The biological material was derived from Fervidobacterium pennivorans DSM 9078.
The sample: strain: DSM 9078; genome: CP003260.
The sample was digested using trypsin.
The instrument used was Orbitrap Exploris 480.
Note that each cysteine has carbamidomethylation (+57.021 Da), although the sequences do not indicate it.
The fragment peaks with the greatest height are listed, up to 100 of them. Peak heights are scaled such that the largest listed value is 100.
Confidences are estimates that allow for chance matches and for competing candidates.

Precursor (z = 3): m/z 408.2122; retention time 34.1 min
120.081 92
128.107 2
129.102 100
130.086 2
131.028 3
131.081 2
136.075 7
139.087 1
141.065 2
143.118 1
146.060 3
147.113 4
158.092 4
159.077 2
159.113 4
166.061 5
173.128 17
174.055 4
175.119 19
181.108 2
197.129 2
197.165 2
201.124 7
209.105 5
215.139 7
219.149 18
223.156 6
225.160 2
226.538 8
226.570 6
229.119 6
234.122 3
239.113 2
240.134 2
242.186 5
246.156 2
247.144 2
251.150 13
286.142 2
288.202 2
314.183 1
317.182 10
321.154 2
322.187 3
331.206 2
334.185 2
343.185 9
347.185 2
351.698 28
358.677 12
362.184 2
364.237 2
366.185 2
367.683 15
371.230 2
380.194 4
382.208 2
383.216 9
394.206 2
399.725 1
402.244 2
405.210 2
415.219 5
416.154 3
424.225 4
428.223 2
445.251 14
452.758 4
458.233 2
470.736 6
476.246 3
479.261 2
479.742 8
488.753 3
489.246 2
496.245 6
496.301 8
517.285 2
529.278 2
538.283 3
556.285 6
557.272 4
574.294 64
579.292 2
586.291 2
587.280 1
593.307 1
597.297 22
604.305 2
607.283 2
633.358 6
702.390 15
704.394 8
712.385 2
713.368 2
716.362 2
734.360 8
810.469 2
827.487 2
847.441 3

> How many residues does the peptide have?
A total of 10 residues.

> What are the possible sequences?
#1 FVELHTGTYR, probability 0.99

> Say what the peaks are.
  175.119 y1
  496.245 y4
  597.297 y5
  734.360 y6
  367.683 y6^2
  847.441 y7
  424.225 y7^2
  488.753 y8^2
  538.283 y9^2
  247.144 b2
  158.092 y1-NH3
  321.154 y2-NH3
  579.292 y5-H2O
  358.677 y6-H2O^2
  415.219 y7-H2O^2
  479.742 y8-H2O^2
  529.278 y9-H2O^2
  219.149 a2
  362.184 int. ELH-H2O
  380.194 int. ELH
  479.261 int. VELH
  120.081 imm. F
  136.075 imm. Y